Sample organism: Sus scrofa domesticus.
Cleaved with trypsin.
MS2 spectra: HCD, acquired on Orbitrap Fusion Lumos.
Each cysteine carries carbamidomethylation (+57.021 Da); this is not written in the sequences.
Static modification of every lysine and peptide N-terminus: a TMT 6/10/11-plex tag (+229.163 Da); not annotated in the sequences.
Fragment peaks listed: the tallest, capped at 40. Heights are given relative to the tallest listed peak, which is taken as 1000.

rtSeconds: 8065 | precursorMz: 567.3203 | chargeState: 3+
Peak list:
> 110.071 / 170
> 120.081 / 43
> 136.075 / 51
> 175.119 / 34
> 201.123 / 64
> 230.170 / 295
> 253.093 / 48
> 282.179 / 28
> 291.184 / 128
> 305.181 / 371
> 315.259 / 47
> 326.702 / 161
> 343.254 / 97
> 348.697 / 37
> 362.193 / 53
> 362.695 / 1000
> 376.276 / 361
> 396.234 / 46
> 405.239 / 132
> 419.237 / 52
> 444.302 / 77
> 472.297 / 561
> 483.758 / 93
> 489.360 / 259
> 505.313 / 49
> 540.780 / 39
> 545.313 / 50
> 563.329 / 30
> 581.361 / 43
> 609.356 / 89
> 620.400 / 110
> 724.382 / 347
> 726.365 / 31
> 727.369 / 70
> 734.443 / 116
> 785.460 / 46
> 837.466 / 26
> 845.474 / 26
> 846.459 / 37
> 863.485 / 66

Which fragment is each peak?
mz,ion
110.071,immonium H
230.170,intact tag
253.093,int. HD
305.181,b3²⁺
315.259,a1
343.254,b1
362.695,b4²⁺
376.276,y1
419.237,b5²⁺
444.302,a2
472.297,b2
483.758,b6²⁺
489.360,y2
540.780,b7²⁺
581.361,a3
609.356,b3
620.400,y3
724.382,b4
734.443,y4
837.466,b5
845.474,y5-H2O
846.459,y5-NH3
863.485,y5

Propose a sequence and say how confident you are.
{"LEHDIENMLK": "99%"}

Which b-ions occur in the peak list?
b1, b2, b3, b4, b5, b6 and b7.